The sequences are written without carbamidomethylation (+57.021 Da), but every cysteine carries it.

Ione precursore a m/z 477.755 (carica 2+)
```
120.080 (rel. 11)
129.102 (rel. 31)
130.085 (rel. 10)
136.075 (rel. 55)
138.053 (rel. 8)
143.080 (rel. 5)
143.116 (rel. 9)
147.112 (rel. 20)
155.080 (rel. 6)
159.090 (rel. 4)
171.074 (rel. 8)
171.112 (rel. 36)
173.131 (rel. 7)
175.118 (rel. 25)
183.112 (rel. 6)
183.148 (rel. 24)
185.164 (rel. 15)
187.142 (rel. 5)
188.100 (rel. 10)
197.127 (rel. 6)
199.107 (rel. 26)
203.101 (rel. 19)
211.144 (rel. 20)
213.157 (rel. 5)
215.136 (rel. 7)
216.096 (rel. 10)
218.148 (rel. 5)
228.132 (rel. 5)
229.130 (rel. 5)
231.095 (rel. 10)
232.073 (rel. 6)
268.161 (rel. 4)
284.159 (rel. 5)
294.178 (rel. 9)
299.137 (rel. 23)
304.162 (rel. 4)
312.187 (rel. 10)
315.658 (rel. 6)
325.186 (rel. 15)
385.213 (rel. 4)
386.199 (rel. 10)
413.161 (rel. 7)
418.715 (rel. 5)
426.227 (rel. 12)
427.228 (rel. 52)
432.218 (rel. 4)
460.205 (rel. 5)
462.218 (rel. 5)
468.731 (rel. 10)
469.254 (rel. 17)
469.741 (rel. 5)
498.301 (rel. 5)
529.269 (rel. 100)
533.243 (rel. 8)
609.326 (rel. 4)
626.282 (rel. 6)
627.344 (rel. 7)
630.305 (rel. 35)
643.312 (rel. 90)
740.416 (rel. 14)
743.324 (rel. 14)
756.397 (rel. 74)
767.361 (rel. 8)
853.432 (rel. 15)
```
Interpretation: TPLNPQER (0.99)
Mods: none | Elemental formula: C40H67N13O14 | Taxon: Caenorhabditis elegans | Precursor neutral mass: 953.495 Da | Order not fixed by the main ion series: none
Marked peaks:
* 529.269 = y(4)
* 643.312 = y(5)
* 756.397 = y(6)
* 427.228 = y(7)^2
* 171.112 = a(2)
* 199.107 = b(2)
* 175.118 = y(1)
* 183.148 = int. PL-CO
* 211.144 = int. PL
* 325.186 = int. PLN
* 312.187 = b(3)
* 294.178 = b(3)-H2O
* 626.282 = y(5)-NH3
* 228.132 = int. LN
* 418.715 = y(7)-NH3^2
* 432.218 = y(3)
* 304.162 = y(2)

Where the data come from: This sample is of Caenorhabditis elegans origin. Recorded for this sample: material: embryos; treatment: heat stress (26 °C); extract: GFP-Trap immunoprecipitation. enzyme=trypsin. Which instrument and fragmentation? Orbitrap Exploris 480 and HCD.